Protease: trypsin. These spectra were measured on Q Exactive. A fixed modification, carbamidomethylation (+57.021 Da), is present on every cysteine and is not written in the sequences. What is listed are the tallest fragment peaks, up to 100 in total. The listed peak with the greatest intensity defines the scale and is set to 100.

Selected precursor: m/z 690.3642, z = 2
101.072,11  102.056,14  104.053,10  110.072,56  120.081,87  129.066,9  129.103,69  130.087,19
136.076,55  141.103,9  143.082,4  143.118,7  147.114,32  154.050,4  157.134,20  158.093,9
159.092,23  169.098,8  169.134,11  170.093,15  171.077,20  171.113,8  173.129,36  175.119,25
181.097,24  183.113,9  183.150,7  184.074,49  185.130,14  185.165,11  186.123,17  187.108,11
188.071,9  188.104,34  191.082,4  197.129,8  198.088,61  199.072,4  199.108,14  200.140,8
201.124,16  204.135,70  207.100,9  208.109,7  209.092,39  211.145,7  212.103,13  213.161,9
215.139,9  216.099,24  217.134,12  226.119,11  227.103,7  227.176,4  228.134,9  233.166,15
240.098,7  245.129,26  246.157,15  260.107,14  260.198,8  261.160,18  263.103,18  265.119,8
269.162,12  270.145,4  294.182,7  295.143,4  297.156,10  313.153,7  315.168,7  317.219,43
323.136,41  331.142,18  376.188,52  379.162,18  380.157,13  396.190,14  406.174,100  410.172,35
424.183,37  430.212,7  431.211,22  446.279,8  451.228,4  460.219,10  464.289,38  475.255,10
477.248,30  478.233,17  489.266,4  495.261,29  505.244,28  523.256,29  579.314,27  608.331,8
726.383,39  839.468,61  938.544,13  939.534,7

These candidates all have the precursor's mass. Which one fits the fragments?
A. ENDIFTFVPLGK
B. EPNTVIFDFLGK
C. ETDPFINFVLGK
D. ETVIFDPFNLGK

B, that is, EPNTVIFDFLGK. b and y ions matched to peaks: 3 for A, 9 for B, 3 for C and 3 for D.

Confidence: 0.99
Fragment ions: 102.056 a1, 120.081 immonium F, 129.103 y1-H2O, 130.087 y1-NH3, 147.114 y1, 186.123 y2-H2O, 187.108 y2-NH3, 199.108 a2, 204.135 y2, 209.092 b2-H2O, 227.103 b2, 297.156 int(NTV-H2O), 313.153 a3, 315.168 int(NTV), 317.219 y3, 323.136 b3-H2O, 376.188 int(IFD), 410.172 int(FDF), 424.183 b4-H2O, 446.279 y4-H2O, 464.289 y4, 475.255 int(VIFD), 523.256 b5-H2O, 579.314 y5, 726.383 y6, 839.468 y7, 938.544 y8